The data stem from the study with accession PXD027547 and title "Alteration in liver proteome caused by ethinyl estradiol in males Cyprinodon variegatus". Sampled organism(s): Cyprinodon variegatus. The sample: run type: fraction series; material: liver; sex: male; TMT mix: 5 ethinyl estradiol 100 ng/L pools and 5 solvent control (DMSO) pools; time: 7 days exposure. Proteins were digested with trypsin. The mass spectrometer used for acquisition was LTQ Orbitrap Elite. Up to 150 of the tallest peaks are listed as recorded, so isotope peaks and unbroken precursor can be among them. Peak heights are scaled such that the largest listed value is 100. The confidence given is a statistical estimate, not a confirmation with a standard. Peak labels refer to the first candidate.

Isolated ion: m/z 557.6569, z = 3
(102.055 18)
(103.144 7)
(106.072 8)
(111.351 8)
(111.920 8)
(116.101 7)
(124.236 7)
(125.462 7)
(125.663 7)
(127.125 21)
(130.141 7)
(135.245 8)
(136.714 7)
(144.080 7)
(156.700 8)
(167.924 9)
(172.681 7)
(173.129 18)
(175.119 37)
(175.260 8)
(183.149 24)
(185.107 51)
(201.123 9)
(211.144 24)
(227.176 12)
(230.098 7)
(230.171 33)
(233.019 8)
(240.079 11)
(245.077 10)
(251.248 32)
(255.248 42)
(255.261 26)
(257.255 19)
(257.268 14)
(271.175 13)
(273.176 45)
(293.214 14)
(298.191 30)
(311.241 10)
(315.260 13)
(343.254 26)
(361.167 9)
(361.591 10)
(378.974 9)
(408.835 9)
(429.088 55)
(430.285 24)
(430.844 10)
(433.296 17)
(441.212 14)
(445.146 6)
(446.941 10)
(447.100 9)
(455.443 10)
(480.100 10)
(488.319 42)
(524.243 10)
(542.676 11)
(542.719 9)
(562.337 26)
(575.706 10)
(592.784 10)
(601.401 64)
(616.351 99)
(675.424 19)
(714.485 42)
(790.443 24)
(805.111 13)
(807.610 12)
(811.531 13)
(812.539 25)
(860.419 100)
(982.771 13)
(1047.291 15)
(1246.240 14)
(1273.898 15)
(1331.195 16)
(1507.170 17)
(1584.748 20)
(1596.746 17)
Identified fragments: [(102.055, "E immonium"), (127.125, "reporter"), (130.141, "reporter"), (175.119, "y1"), (230.171, "tag ion"), (271.175, "y2-NH3"), (315.260, "a1"), (343.254, "b1"), (430.285, "b2"), (488.319, "y4"), (601.401, "y5"), (616.351, "b4"), (714.485, "y6"), (811.531, "y7"), (860.419, "b6")]
Sequence: (+229.16)-LSADEDPLILSLR - very high, 99%
Formula: C71[13C]4H128N17[15N]O24
Precursor error: +2.1 ppm
Explained intensity: 36%
Backbone bonds with an ion: 8 of 12
From protein: Terpene cyclase/mutase family member (A0A3Q2GRI9)
Taxon: Cyprinodon variegatus
Neutral mass: 1669.949 Da